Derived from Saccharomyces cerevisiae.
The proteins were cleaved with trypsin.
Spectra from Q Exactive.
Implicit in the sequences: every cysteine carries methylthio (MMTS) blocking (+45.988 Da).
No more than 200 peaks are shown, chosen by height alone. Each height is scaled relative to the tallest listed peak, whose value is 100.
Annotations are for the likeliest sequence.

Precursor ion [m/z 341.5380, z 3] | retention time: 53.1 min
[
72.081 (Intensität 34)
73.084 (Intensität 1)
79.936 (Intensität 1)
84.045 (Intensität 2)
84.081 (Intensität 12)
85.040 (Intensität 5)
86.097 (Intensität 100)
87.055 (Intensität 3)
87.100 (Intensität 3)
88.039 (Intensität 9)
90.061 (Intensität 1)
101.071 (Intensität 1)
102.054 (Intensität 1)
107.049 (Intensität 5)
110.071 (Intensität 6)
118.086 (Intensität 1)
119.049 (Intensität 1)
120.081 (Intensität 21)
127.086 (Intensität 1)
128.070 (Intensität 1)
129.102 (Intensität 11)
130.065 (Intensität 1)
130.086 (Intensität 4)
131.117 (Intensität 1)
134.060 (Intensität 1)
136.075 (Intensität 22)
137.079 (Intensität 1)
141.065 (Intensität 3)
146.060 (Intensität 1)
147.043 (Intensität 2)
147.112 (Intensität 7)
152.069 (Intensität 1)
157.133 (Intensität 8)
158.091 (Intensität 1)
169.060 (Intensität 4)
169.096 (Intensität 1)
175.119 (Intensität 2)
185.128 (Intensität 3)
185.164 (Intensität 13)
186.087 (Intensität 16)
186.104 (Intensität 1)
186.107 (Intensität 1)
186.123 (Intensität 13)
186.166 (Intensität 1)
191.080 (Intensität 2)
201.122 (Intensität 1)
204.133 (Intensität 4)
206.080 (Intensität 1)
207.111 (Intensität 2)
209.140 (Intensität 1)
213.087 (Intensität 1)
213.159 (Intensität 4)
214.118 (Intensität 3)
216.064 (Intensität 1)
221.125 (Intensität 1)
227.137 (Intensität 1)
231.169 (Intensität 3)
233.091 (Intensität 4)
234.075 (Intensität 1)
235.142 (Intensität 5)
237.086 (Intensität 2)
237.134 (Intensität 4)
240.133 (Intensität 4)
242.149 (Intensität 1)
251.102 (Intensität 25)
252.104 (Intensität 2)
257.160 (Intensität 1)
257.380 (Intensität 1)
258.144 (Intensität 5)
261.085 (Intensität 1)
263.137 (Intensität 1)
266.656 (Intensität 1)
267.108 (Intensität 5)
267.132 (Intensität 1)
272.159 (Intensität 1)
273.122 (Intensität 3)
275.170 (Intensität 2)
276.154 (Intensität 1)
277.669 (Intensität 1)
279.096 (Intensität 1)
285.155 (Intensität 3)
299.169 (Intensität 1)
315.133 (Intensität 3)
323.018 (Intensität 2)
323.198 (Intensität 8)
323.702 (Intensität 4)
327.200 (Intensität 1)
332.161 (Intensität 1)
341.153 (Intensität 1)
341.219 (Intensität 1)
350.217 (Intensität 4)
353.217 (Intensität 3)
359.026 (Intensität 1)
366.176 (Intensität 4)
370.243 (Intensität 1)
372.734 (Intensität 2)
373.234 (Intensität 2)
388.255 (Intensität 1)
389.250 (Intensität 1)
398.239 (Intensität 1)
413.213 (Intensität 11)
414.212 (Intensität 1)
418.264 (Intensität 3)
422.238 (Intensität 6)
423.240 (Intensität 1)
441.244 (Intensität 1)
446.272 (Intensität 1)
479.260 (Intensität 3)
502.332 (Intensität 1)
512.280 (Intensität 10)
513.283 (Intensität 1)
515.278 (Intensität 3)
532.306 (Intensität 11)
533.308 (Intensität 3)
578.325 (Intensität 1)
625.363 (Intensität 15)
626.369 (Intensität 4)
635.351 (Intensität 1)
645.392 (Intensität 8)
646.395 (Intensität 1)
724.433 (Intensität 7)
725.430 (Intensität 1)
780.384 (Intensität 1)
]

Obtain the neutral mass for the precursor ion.
1021.592 Da = 3 × (m/z − 1.00728).

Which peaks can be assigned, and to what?
72.08  immonium V
73.08  immonium V isotope
84.05  immonium E-H2O
84.08  immonium K-NH3
86.10  immonium L/I
87.06  immonium N
87.10  immonium L/I isotope
102.05  immonium E
110.07  immonium H
129.10  y1-H2O
130.09  y1-NH3
147.11  y1
157.13  a2
158.09  AN-CO internal
185.13  b2
185.16  VL-CO internal
186.09  AN internal
186.12  NV-CO internal
207.11  y3^2
209.14  VH-CO internal
213.16  VL internal
214.12  NV internal
237.13  VH internal
242.15  y6^3
258.14  y2-H2O
267.11  HE internal
276.15  y2
285.16  ANV internal
299.17  b3
327.20  NVL internal
350.22  LVH internal
366.18  VHE internal
370.24  a4
398.24  b4
413.21  y3
414.21  y3 isotope
479.26  LVHE internal
512.28  y4
513.28  y4 isotope
625.36  y5
626.37  y5 isotope
724.43  y6
725.43  y6 isotope

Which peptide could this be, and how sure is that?
IANVLVHEK
Probability correct: 99%